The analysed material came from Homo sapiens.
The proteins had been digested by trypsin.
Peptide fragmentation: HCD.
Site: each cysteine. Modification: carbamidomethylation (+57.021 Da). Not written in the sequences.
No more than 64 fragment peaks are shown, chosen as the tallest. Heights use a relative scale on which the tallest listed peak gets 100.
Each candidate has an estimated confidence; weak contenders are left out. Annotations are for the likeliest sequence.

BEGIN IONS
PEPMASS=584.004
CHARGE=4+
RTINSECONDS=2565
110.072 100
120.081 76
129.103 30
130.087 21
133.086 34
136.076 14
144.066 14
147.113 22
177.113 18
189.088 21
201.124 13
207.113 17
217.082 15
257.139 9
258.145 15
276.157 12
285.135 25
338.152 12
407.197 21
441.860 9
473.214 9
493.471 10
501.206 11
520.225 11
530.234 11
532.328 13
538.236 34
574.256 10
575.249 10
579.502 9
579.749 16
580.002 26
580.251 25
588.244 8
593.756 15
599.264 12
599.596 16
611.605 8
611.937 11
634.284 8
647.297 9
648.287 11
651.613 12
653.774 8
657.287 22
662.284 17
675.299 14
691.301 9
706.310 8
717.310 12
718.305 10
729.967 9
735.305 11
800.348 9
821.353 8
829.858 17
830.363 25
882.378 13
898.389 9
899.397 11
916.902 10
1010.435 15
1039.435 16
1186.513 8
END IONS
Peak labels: 147.113 [y1], 276.157 [y2], 407.197 [y3], 538.236 [y4], 675.299 [y5], 338.152 [y5++], 1039.435 [y8], 520.225 [y8++], 1186.513 [y9], 593.756 [y9++], 662.284 [y10++], 441.860 [y10+++], 916.902 [y14++], 611.605 [y14+++], 657.287 [y15+++], 706.310 [y16+++], 217.082 [b2], 501.206 [b4], 588.244 [b5], 735.305 [b6], 882.378 [b7], 1010.435 [b8], 574.256 [b9++], 691.301 [b11++], 829.858 [b13++], 898.389 [b14++], 599.264 [b14+++], 129.103 [y1-H2O], 130.087 [y1-NH3], 258.145 [y2-H2O], 653.774 [y10-NH3++], 717.310 [b6-H2O], 821.353 [b13-NH3++], 189.088 [a2], 473.214 [a4], 579.502 [precursor-H2O++++], 579.749 [precursor-NH3++++], 257.139 [internal FH-CO], 285.135 [internal FH], 110.072 [imm H], 120.081 [imm F], 136.076 [imm Y], 580.002 [precursor-NH3++++ iso1], 580.251 [precursor-NH3++++ iso2], 599.596 [b14+++ iso1], 611.937 [y14+++ iso1], 830.363 [b13++ iso1]
Candidates:
* DTFHSFFQHFSYNHMMEK, 99%
Mods: none | Formula: C107H141N27O29S2 | Monoisotopic mass: 2331.9830 Da | Bonds covered: 15 of 17 | Protein: Telomeric repeat-binding factor 1 (TERF1, P54274) | Residues: 222-239 | Organism: Homo sapiens | Observed mass: 2331.987 Da | Stretches of unproven order: D1-T2, Y12-N13